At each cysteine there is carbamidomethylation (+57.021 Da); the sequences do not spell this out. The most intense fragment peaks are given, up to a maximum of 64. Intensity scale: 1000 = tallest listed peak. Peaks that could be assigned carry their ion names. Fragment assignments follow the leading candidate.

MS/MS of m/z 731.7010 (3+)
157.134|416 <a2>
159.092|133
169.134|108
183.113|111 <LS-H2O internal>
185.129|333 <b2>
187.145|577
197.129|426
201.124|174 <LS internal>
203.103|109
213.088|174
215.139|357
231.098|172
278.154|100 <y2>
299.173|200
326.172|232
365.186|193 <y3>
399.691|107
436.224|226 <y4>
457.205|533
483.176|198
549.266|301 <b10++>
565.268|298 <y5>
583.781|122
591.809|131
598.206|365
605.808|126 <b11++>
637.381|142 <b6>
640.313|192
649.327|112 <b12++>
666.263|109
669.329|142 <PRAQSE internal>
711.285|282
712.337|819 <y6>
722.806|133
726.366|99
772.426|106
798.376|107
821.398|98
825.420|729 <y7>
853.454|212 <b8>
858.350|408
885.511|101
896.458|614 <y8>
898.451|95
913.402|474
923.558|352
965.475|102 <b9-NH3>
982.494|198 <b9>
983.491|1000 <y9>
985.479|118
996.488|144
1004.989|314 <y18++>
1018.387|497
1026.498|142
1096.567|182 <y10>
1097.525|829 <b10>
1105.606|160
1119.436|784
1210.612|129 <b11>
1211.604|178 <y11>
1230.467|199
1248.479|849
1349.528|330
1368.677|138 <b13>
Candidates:
1. LAPRAQSEEDLSALFEASMK: secure, 99%
Modified residues: none
Monoisotopic mass: 2192.0783 Da
Matched intensity: 45%
Bonds covered: 13 of 19
From protein: Hydroxyacid-oxoacid transhydrogenase, mitochondrial (Adhfe1, Q8R0N6)
Position in protein: 444-463
Taxon: Mus musculus
Observed mass: 2192.081 Da
Order not shown by the fragments: L1-A2, P3-Q6, S7-E8, M19-K20

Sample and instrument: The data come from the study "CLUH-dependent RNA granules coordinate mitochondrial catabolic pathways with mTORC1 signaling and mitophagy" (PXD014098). This one is from Mus musculus. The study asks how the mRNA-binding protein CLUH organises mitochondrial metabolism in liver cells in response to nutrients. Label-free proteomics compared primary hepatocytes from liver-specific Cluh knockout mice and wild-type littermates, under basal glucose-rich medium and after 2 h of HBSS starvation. Protein digestion was performed with trypsin. Instrument = Q Exactive; fragmentation = HCD.